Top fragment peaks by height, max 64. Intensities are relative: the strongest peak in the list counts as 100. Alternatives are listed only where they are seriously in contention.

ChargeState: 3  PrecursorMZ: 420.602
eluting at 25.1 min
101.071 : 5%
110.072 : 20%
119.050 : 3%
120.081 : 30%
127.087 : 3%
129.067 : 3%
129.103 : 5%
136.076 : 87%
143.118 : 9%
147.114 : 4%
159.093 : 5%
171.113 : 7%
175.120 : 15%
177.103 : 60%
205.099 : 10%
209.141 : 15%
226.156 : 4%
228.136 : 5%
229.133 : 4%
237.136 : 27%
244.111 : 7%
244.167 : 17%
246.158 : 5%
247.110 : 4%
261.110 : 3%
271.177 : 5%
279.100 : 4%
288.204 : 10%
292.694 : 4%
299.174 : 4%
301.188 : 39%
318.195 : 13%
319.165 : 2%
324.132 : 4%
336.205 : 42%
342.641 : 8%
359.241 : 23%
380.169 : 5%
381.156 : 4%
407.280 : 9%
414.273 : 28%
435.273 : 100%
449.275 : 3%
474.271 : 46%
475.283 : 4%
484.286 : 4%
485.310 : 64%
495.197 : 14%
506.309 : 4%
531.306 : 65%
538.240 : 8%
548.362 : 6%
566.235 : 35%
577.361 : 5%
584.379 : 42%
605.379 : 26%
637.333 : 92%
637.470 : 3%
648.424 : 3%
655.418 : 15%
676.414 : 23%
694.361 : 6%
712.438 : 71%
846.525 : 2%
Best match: HVVVIGAVALGPK [confident]
PTMs: none
Monoisotopic mass: 1258.7761 Da
Share of listed intensity explained: 51%
Bond coverage: 11 of 12
Source protein: Pyridine nucleotide-disulfide oxidoreductase (DVU_3212, Q726E1)
Location: 4-16
Species: Nitratidesulfovibrio vulgaris
Residues whose order the peaks leave open: H1-V2
Peak identities: int. GA-CO 101.071, Imm-H 110.072, int. GA 129.067, y1-H2O 129.103, int. IG-CO 143.118, y1 147.114, int. IG 171.113, a2 209.141, y2-H2O 226.156, int. GAV 228.136, b2 237.136, y2 244.167, y6 2+ 292.694, int. GAVA 299.174, y3 301.188, b3-H2O 318.195, b3 336.205, a4 407.280, y4 414.273, b4 435.273, y5 485.310, b5 548.362, y6 584.379, b6 605.379, a7 648.424, y7 655.418, b7 676.414, y8 712.438, b9 846.525
Likely co-fragmented peptide: DAHGNAYGWLR (3+, m/z 420.54): y1 175.120, y2 288.204, b3 324.132, b4 381.156, b5 495.197, y4 531.306, b6 566.235

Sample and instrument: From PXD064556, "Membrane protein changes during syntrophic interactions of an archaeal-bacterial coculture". Species listed for the study: Nitratidesulfovibrio vulgaris str. Hildenborough and Methanococcus maripaludis S2. Experimental condition: material: whole cells; medium: CCMA medium, anaerobic, 37 °C; time: stationary phase. Enzyme used for proteolysis: trypsin. Instrument: Orbitrap Exploris 480; fragmentation: HCD.